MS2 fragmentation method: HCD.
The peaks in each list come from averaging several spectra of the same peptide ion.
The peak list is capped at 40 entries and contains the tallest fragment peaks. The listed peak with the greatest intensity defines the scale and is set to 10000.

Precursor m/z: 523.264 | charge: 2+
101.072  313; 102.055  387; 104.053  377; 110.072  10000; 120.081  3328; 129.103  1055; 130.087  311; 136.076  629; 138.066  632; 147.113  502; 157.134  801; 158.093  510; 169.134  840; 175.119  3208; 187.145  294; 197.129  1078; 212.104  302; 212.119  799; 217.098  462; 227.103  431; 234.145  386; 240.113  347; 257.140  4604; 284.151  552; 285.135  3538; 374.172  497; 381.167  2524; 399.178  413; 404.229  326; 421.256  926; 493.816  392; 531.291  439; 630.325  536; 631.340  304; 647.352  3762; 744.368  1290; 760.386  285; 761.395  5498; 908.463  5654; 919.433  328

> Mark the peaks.
102.055 -> imm(E); 110.072 -> imm(H); 120.081 -> imm(F); 158.093 -> y1-NH3; 175.119 -> y1; 212.104 -> NP internal; 227.103 -> PE internal; 257.140 -> a2; 285.135 -> b2; 374.172 -> PEF internal; 381.167 -> b3-H2O; 399.178 -> b3; 404.229 -> y3-NH3; 421.256 -> y3; 630.325 -> y5-NH3; 647.352 -> y5; 744.368 -> y6-NH3; 761.395 -> y6; 908.463 -> y7

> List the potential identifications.
HFNPEFVR [0.99]

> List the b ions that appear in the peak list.
b2 and b3.